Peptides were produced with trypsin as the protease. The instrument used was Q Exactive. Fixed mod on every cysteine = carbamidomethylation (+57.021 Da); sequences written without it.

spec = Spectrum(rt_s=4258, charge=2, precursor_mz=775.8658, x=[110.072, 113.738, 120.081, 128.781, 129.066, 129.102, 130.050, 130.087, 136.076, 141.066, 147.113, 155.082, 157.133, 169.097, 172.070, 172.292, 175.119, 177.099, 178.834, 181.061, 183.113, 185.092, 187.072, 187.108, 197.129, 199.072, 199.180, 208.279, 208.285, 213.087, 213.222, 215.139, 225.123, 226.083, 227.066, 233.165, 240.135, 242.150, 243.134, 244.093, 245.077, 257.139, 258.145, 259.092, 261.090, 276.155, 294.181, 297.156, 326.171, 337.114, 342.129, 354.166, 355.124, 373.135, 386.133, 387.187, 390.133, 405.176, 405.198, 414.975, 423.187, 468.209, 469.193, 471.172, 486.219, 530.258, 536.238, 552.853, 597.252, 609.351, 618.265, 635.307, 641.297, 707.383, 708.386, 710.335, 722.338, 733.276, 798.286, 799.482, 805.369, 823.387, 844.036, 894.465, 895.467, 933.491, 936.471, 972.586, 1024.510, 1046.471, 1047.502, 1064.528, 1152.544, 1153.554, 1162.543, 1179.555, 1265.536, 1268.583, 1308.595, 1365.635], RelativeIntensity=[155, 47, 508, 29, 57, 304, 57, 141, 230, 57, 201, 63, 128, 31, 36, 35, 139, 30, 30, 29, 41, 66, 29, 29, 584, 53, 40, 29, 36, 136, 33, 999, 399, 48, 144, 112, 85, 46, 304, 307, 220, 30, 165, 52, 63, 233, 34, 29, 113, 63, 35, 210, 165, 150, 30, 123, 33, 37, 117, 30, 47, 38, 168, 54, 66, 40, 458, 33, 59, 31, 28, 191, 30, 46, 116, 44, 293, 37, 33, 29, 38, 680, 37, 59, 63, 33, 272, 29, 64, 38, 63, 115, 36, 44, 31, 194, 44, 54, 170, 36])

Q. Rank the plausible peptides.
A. ELEDQLTSVMEEK (99%)

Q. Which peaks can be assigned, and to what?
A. 147.113 -> y1, 276.155 -> y2, 405.198 -> y3, 536.238 -> y4, 635.307 -> y5, 722.338 -> y6, 823.387 -> y7, 936.471 -> y8, 1064.528 -> y9, 1179.555 -> y10, 1308.595 -> y11, 243.134 -> b2, 129.102 -> y1-H2O, 130.087 -> y1-NH3, 258.145 -> y2-H2O, 387.187 -> y3-H2O, 805.369 -> y7-H2O, 1047.502 -> y9-NH3, 225.123 -> b2-H2O, 354.166 -> b3-H2O, 469.193 -> b4-H2O, 597.252 -> b5-H2O, 710.335 -> b6-H2O, 215.139 -> a2, 169.097 -> int SV-H2O, 187.108 -> int SV, 227.066 -> int ED-H2O, 242.150 -> int QL, 244.093 -> int DQ, 245.077 -> int ED, 259.092 -> int EE, 261.090 -> int ME, 355.124 -> int EDQ-H2O, 373.135 -> int EDQ, 390.133 -> int MEE, 486.219 -> int LEDQ

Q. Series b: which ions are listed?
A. b2.

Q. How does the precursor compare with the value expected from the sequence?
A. The theoretical value, m/z 775.8664, yields a relative error of -0.7 ppm.